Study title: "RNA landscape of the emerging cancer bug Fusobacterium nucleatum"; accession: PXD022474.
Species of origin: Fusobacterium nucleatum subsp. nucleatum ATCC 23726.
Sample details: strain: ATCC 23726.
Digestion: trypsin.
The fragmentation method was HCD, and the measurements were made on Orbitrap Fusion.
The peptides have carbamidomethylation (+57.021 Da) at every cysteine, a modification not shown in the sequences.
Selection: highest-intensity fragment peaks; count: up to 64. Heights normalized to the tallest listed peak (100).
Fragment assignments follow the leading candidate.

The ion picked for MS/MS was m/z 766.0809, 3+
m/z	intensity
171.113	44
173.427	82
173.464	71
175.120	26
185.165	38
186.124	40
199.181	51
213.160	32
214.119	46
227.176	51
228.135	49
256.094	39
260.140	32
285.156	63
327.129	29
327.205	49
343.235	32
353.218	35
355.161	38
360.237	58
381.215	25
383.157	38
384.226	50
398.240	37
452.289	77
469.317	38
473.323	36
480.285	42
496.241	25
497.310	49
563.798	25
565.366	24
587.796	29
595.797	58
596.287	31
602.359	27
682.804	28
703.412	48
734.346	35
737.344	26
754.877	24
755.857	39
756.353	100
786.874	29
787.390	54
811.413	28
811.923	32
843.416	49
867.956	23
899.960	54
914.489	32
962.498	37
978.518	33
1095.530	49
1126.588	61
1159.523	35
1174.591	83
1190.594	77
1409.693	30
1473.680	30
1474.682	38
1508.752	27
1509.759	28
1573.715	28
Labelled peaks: 360.237 (y3) | 473.323 (y4) | 602.359 (y5) | 703.412 (y6) | 962.498 (y8) | 1174.591 (y10) | 587.796 (y10++) | 1474.682 (y13) | 787.390 (y14++) | 171.113 (b2) | 398.240 (b4) | 497.310 (b5) | 381.215 (b4-NH3) | 480.285 (b5-NH3) | 469.317 (a5) | 285.156 (int(GLN)) | 327.205 (int(LNV)) | 384.226 (int(GLNV))
Match: LGLNVLLVNGEPDQMTEIGRK, confident
Mods: none; From protein: N-acetyl sugar amidotransferase (HMPREF0397_1941, D5RFF6); Residues: 83-103; Protein's organism: Fusobacterium nucleatum; Precursor neutral mass: 2295.221 Da